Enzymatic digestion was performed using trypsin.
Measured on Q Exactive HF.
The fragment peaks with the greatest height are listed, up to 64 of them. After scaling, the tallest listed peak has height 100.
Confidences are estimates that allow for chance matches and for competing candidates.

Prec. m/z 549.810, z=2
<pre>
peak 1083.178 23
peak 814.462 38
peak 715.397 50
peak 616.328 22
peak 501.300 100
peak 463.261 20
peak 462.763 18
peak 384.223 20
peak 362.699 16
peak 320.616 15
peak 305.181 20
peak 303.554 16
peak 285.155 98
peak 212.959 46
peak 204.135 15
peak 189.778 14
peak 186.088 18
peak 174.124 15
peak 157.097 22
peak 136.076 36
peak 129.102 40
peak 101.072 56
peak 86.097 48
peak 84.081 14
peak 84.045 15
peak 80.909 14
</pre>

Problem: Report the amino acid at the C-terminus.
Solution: That is lysine (K).

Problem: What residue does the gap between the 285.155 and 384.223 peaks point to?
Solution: The match is valine (V): gap 99.068, residue mass 99.068.

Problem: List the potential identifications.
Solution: VGQVVDPVTGK (very high)

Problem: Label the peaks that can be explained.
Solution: 204.135 is y2; 305.181 is y3; 501.300 is y5; 616.328 is y6; 715.397 is y7; 814.462 is y8; 157.097 is b2; 285.155 is b3; 384.223 is b4; 462.763 is y9-H2O 2+; 129.102 is a2; 186.088 is int(GQ); 84.045 is imm. Q-NH3; 84.081 is imm. K-NH3; 101.072 is imm. Q; 463.261 is y9-H2O 2+ M+1